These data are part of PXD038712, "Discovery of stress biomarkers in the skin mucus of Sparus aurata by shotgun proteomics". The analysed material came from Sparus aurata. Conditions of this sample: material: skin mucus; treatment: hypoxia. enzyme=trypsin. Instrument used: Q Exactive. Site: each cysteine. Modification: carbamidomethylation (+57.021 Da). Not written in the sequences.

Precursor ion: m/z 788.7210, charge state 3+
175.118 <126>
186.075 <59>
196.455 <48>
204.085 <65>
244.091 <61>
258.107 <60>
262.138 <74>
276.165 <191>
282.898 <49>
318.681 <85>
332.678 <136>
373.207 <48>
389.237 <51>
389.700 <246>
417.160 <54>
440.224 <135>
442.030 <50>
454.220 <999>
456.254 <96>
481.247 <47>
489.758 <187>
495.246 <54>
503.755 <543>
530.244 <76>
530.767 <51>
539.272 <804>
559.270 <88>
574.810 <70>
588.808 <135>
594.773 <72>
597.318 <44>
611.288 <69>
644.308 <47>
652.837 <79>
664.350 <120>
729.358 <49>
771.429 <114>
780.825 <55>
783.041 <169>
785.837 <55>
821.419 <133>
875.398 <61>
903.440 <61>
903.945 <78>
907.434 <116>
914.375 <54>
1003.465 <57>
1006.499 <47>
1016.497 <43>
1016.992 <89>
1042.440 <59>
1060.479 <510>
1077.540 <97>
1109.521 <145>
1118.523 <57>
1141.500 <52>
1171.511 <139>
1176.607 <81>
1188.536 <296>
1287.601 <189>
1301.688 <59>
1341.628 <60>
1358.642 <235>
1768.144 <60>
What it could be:
* AIRDAHNEVAVQGQCRPEADK, probability 0.99
Monoisotopic mass: 2363.1400 Da
Precursor mass error: +0.5 ppm
Cleavages seen: 14 of 20
Protein: Ubiquitin carboxyl-terminal hydrolase (UCHL1, A0A671YXK2)
Peak identities:
ion	m/z
y2	262.138
y5	559.270
y7	875.398
y8	1003.465
y9	1060.479
y10	1188.536
y10(2+)	594.773
y11	1287.601
y11(2+)	644.308
y12	1358.642
y13(2+)	729.358
b4	456.254
b6	664.350
b6(2+)	332.678
b7(2+)	389.700
b8	907.434
b8(2+)	454.220
b9	1006.499
b9(2+)	503.755
b10	1077.540
b10(2+)	539.272
b11	1176.607
b11(2+)	588.808
b12(2+)	652.837
b16(2+)	903.440
b18(2+)	1016.497
b20(2+)	1109.521
y10-17	1171.511
b9-17(2+)	495.246
parent-17(3+)	783.041
int. NE	244.091
b16(2+) iso1	903.945
b18(2+) iso1	1016.992